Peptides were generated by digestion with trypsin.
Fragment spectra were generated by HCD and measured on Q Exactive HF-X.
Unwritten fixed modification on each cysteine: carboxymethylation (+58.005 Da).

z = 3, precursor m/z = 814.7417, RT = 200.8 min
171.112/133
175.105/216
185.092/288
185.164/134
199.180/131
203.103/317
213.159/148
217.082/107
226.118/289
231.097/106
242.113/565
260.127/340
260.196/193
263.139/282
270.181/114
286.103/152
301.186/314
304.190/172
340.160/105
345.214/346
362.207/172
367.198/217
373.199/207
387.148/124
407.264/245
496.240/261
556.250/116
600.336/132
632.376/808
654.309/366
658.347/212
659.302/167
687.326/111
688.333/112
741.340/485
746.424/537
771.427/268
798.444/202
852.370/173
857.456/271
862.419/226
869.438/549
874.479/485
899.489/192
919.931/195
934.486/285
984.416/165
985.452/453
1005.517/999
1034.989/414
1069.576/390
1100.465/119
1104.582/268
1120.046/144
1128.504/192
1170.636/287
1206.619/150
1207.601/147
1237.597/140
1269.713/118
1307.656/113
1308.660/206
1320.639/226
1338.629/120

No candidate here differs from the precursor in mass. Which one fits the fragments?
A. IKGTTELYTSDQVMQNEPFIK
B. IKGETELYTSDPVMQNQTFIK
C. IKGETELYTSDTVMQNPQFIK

The answer is C, IKGETELYTSDTVMQNPQFIK. Ion types: b and y; matched: 2 for A, 7 for B and 13 for C.

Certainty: 0.90
Fragment ions: y8 1005.517, y5 632.376, y6 746.424, y7 874.479, b8 934.486, y7-NH3 857.456, y9 1104.582, b7 771.427, y3 407.264, y11 1320.639, b6 658.347, y2 260.196, b11 1237.597, b12 1338.629, internal-QNP 340.160
Probable second peptide in the scan: M[+15.9949]TVAHMWFDNQIHEADTTEDQSGTSFDK, 4+, precursor 815.10. Ions: y4 496.240, b5 556.250, y6 654.309, y7 741.340